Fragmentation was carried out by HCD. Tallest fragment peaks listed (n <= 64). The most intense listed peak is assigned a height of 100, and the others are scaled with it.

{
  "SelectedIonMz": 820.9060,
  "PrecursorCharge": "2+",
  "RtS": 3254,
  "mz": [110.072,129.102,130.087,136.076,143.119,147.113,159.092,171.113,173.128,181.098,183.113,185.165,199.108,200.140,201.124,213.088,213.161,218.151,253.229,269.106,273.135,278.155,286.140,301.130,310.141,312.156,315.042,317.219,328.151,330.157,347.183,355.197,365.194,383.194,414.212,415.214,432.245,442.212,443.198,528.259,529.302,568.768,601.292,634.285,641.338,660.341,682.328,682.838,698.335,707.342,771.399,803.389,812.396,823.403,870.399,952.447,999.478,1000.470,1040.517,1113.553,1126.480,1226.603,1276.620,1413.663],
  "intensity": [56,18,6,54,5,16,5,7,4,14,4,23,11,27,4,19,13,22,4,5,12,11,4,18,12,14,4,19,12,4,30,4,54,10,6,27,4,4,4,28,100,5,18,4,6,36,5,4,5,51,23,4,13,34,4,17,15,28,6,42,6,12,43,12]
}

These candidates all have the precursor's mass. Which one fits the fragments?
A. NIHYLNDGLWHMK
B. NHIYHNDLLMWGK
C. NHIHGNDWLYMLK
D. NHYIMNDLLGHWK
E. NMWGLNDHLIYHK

A; NIHYLNDGLWHMK.

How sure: 0.99
Fragment annotation:
110.072,imm H
365.194,b3
136.076,imm Y
707.342,y11^2+
1276.620,y10
1113.553,y9
347.183,b3-H2O
1000.470,y8
528.259,b4
415.214,y3
200.140,a2
771.399,y6
301.130,internal HY
601.292,y4
129.102,y1-H2O
147.113,y1
812.396,precursor-NH3^2+
1226.603,b10
1413.663,y11
273.135,internal HY-CO
278.155,y2
171.113,internal GL
1040.517,b9
130.087,y1-NH3
414.212,internal IHY
641.338,b5
269.106,internal HM
143.119,internal GL-CO
159.092,imm W
698.335,y11-H2O^2+
682.328,b11^2+
286.140,internal DGL